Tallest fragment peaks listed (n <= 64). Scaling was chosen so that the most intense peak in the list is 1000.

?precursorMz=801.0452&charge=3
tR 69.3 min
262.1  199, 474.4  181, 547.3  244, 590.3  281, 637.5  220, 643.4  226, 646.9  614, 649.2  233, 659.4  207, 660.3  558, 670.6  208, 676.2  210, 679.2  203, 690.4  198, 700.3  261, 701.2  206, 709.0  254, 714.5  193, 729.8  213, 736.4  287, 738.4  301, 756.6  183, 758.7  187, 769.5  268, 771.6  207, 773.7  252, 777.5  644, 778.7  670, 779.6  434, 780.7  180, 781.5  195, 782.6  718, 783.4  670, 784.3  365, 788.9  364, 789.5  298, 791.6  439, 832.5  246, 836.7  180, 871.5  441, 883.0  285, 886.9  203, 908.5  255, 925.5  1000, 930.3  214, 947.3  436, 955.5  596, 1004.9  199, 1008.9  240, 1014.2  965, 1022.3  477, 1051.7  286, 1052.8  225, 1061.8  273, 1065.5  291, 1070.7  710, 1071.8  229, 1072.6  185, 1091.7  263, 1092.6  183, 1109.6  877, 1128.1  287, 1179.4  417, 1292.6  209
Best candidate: NM(ox)VDALDEM(ox)QISNIGTYVIDK, secure
Molecular formula: C101H165N25O38S2; Theoretical neutral mass: 2400.1189 Da; Precursor error: -2.1 ppm; Matched intensity: 40%; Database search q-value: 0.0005; Neutral mass: 2400.114 Da; Residues whose order the peaks leave open: N1-A5, D7-M9, I14-G15, I19-D20
Matched peaks:
y2 or b2: 262.1
y4: 474.4
b5: 547.3
b10^2: 590.3
y5: 637.5
b11^2: 646.9
b6: 660.3
y12^2: 676.2
b12^2: 690.4
y6: 738.4
b15^2: 832.5
y15^2: 871.5
b16^2: 883.0
y8: 908.5
b17-H2O^2: 955.5
b18^2: 1014.2
y9: 1022.3
y19^2 or b19^2: 1070.7
y10: 1109.6
b20^2: 1128.1
b10: 1179.4
b11: 1292.6

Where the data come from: The proteins had been digested by trypsin. The instrument in this experiment was LTQ Orbitrap Velos; ions were fragmented by CID. MS2 resolution: low (0.5 m/z tolerance).